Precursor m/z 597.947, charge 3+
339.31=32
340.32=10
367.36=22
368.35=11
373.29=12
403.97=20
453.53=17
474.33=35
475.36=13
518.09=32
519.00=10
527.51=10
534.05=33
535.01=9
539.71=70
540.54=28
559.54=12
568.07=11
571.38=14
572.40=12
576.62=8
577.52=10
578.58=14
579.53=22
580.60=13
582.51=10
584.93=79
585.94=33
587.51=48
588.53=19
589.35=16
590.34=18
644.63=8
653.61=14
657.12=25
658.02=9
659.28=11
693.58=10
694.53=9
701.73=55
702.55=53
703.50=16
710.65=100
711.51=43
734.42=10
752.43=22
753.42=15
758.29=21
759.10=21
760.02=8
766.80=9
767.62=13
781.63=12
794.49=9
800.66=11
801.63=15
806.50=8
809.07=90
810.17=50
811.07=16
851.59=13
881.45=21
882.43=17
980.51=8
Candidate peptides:
#1 GTTINTSHVEYDTPTR (high)
Elemental formula: C75H118N22O29
Calculated monoisotopic mass: 1790.8435 Da
Matched intensity: 19%
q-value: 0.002
Precursor neutral mass: 1790.819 Da
Peak annotations: 710.65 y12^2 or b13^2, 474.33 y4, 752.43 y6, 881.45 y7, 571.38 y5-H2O or b6-NH3, 653.61 y11^2, 475.36 y4 iso1, 559.54 y9^2, 373.29 y3 or b4, 734.42 y6-H2O, 980.51 y8, 644.63 y11-H2O^2

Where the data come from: The digestion used trypsin. Analysis was carried out on LTQ Orbitrap Velos. Fragment tolerance: 0.5 m/z.